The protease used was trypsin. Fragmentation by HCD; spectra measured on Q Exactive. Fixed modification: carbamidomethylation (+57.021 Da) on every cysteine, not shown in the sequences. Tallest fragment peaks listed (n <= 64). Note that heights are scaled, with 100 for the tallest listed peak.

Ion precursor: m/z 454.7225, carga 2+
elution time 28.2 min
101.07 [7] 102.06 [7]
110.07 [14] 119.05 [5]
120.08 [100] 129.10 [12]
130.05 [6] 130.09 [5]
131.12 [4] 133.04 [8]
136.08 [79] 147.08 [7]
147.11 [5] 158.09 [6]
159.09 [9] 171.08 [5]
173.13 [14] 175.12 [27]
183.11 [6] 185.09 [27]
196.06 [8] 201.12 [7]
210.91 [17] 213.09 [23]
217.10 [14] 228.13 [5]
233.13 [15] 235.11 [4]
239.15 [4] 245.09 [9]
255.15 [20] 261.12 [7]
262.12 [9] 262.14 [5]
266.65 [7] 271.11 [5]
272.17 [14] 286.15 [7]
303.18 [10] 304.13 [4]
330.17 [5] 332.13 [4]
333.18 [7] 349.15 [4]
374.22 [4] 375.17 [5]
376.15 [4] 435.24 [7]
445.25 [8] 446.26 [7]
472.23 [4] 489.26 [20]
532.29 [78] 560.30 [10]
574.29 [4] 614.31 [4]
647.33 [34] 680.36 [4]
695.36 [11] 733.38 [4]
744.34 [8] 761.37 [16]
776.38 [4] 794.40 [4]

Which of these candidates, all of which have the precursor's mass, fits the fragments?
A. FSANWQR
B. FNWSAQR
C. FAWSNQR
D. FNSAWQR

FNSAWQR, candidate D. How many b and y ions match? 5 for A, 6 for B, 3 for C and 8 for D.

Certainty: 99%
Labelled peaks: imm Q 101.07, imm F 120.08, y1-NH3+ 158.09, imm W 159.09, y1+ 175.12, b2-NH3+ 245.09, b2+ 262.12, y2-NH3+ 286.15, y2+ 303.18, b3-NH3+ 332.13, b3+ 349.15, y3-NH3+ 472.23, y3+ 489.26, y4+ 560.30, y5+ 647.33, y6-NH3+ 744.34, y6+ 761.37
Further peaks fit a co-eluting peptide: LNAYLADK, 2+, precursor 454.25. Ions: y1+ 147.11, b2+ 228.13, y2+ 262.14, y3+ 333.18, y4+ 446.26, y6+ 680.36, y7+ 794.40